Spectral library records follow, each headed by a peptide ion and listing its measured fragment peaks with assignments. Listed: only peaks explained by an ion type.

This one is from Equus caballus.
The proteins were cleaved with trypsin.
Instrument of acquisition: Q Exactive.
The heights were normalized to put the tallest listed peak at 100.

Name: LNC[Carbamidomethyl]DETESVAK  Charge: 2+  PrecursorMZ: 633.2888
130.09	55	y1-NH3
133.04	74	imm(C(cam))
147.11	88	y1
200.14	39	a2
211.11	74	b2-NH3
218.15	100	y2
228.13	67	b2
275.08	16	internal NC[Carbamidomethyl]
276.07	42	internal C[Carbamidomethyl]D
317.22	31	y3
404.25	60	y4
533.29	44	y5
763.38	32	y7
878.41	51	y8
1038.44	40	y9
Confidence: very strong